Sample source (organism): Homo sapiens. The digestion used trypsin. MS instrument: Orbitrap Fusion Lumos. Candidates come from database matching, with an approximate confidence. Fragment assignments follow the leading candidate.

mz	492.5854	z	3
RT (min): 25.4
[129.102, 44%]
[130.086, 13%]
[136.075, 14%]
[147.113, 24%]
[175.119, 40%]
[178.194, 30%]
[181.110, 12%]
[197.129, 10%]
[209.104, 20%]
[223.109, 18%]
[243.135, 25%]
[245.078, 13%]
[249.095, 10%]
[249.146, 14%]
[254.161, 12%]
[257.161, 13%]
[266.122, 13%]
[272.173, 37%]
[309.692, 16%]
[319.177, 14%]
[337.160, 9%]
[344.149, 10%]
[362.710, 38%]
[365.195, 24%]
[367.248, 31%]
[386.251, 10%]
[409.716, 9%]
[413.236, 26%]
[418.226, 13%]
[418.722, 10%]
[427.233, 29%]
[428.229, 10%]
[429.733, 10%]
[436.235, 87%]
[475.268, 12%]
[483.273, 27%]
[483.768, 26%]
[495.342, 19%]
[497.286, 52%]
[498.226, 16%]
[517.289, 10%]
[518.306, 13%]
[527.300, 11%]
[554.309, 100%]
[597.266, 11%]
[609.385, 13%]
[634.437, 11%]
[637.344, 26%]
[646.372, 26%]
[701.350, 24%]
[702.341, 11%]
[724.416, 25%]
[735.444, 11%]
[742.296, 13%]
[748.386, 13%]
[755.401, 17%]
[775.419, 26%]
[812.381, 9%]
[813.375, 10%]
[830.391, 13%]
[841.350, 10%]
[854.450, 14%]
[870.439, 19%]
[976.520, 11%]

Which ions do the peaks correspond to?
mz,ion
175.119,y1
249.146,y4(2+)
254.161,y2-18
272.173,y2
365.195,b3
418.226,b4-18
436.235,b4
497.286,y4
554.309,y5
637.344,y6-64
646.372,b6
701.350,y6
775.419,b7
812.381,y7-18
813.375,y7-17
830.391,y7

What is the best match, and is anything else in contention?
{"VQHAPLEM[Oxidation]GPQPR": 0.99}

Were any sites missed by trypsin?
Count: 0.